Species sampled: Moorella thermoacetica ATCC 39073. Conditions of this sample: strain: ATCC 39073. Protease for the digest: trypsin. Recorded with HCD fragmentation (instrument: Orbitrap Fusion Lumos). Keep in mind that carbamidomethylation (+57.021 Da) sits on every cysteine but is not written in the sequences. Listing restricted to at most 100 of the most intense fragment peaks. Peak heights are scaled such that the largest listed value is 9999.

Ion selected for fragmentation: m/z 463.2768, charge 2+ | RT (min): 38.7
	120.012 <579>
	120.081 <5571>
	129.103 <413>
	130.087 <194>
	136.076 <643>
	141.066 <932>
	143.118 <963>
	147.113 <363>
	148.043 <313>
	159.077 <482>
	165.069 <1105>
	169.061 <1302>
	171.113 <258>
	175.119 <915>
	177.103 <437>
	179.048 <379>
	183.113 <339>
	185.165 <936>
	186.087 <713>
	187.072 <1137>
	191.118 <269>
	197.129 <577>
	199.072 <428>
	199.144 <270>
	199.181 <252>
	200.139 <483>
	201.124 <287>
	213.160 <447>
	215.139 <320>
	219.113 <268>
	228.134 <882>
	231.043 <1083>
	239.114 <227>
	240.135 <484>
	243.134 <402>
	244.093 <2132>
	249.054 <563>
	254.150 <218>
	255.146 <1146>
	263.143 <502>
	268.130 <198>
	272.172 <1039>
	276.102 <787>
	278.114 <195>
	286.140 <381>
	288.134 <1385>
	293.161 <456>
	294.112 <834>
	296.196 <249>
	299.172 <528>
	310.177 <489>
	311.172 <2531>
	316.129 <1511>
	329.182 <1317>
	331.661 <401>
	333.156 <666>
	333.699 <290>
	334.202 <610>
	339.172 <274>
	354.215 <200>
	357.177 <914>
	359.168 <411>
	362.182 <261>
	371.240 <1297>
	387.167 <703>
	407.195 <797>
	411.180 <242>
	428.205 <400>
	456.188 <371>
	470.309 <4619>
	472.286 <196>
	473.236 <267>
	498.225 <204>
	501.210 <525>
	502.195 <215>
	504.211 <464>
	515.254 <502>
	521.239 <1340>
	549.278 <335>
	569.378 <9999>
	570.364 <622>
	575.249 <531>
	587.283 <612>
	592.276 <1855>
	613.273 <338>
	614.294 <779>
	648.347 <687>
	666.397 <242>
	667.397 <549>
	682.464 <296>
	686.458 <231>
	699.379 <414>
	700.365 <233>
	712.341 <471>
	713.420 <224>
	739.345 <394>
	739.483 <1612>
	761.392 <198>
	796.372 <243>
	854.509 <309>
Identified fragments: y1+ +R (175.119); y2+ +P (272.172); y3+ +V (371.240); y4+ +V (470.309); y5+ +V (569.378); y6+ +I (682.464); y7+ +G (739.483); y8+ +D (854.509); b2+ +AD (187.072); b3+ +G (244.093); b4+ +I (357.177); y2-NH3+ (255.146); y3-NH3+ (354.215); b2-H2O+ (169.061); a2+ (159.077); a4+ (329.182); int. DGI (286.140); int. VVP (296.196)
Proposed sequence: ADGIVVVPR (99%)
Elemental formula: C41H72N12O12
Matched intensity: 37%
Bonds covered: 8 of 8
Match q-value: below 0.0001
Neutral mass: 924.539 Da
Stretches of unproven order: none